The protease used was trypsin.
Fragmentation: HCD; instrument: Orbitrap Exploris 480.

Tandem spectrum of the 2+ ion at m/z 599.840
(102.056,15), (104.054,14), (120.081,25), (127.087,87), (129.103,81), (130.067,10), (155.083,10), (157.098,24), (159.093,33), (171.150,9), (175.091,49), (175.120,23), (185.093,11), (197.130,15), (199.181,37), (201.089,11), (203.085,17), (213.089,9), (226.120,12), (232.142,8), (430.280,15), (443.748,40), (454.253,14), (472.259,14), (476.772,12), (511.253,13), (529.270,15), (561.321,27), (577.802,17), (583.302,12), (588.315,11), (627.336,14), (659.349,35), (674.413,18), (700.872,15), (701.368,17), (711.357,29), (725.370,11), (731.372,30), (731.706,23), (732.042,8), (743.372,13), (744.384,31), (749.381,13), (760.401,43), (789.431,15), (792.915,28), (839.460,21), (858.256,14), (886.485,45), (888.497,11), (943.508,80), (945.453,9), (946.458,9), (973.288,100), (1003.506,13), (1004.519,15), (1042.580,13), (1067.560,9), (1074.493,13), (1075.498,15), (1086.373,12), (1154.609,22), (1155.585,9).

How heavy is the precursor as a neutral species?
Taking the proton mass 1.00728 off the m/z and then multiplying by 2 gives 1197.665 Da.

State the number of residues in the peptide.
Length: 12 residues.

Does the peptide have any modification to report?
None.

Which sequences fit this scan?
1. GVVGPDLMAALR - very strong

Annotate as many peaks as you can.
immonium M at 104.054 | a2 at 129.103 | b2 at 157.098 | y1 at 175.120 | y4 at 430.280 | y8 2+ at 443.748 | y9 2+ at 472.259 | y5 at 561.321 | y6 at 674.413 | y7 at 789.431 | y8 at 886.485 | y9 at 943.508 | y10 at 1042.580
Probably co-isolated: AMAETLRGDMAELDKTAENIGR (4+, m/z 598.80): b2 at 203.085 | y2 at 232.142 | y5 at 588.315 | y6 at 659.349 | y7 at 760.401 | y8 at 888.497 | b9 at 945.453